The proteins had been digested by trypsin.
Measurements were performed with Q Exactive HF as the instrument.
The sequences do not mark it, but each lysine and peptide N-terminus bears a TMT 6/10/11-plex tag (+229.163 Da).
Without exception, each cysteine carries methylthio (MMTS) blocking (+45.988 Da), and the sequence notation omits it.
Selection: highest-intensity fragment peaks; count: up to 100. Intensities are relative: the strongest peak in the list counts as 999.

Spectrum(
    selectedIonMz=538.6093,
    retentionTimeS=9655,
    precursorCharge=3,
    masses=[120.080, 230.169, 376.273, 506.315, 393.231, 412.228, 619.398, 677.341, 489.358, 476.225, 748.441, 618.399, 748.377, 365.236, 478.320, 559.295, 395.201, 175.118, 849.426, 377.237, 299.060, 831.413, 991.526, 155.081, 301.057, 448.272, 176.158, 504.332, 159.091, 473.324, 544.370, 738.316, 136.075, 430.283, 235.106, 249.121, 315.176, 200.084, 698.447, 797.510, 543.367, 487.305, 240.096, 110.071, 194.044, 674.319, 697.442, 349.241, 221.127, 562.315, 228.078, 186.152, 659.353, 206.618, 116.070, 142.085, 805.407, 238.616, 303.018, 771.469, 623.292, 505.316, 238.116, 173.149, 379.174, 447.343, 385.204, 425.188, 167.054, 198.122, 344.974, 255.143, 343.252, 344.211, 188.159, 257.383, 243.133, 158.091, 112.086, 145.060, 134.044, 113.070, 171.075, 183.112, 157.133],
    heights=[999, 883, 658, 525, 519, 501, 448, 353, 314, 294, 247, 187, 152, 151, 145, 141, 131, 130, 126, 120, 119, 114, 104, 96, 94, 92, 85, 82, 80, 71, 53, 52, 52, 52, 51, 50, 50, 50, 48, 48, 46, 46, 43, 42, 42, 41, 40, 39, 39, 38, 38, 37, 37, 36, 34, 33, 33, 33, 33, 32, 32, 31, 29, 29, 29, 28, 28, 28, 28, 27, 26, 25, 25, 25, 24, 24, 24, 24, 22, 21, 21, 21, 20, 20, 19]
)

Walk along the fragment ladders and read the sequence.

The 3+ precursor ion, m/z 538.6093, has neutral mass 1612.806 Da.

y ladder (C-terminus first), start = water + proton (19.018):
y1 175.118: +156.100 = R
y3 379.174: +204.056 = a gap consistent with G + M(+15.99)
y4 476.225: +97.051 = P
y5 623.292: +147.067 = F
y6 738.316: +115.024 = D
Final y -> MH+: 875.50 = a gap, not read here

The b series is read from the N-terminus and starts from a proton (1.007):
b1 393.231: +392.224 = Y with the terminal +229.16
b2 506.315: +113.084 = L/I
b3 619.398: +113.083 = L/I
b4 748.441: +129.043 = E
b6 991.526: +243.085 = a gap consistent with D + Q, or E + N, or G + W

The complement of y 738.316 lies 128.06 from b 748.441: Q

That gives YLLEQDFP<204.056>R; these steps do not settle the rest. L stands for leucine or isoleucine, which have the same mass.

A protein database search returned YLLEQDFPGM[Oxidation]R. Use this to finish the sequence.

GM[Oxidation] accounts for the 204.056 gap (calc. 204.057).
Whole peptide: calculated 1612.812 Da, measured 1612.806.

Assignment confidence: confident
Fragment ions: 175.118 is y1, 379.174 is y3, 476.225 is y4, 238.616 is y4++, 623.292 is y5, 738.316 is y6, 393.231 is b1, 506.315 is b2, 619.398 is b3, 748.441 is b4, 991.526 is b6, 158.091 is y1-NH3, 315.176 is y3-CH4SO, 412.228 is y4-CH4SO, 206.618 is y4-CH4SO++, 559.295 is y5-CH4SO, 674.319 is y6-CH4SO, 365.236 is a1, 478.320 is a2, 112.086 is immonium R-NH3, 120.080 is immonium F, 136.075 is immonium Y, 230.169 is tag ion